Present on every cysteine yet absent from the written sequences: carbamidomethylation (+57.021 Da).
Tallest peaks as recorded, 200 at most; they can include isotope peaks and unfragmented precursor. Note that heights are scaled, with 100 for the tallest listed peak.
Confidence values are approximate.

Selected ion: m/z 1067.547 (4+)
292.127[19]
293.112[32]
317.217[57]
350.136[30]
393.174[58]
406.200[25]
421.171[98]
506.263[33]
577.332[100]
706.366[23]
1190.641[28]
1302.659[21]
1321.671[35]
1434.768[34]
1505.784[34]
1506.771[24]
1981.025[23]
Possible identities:
  AGEYIEASYM(ox)NLQRPYTVAIAGYALALMNKLEEPYLGK (60%)
Neutral mass: 4266.159 Da
Fragment annotation: y5 577.332, b4 421.171, a4 393.174, y3 317.217, y11 1321.671, y12 1434.768, y13 1505.784, int. EY 293.112, int. GEY 350.136, y10 1190.641, y6 706.366, y18 1981.025, int. AGY 292.127

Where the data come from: Proteins were digested with trypsin. Source instrument: Q Exactive Plus.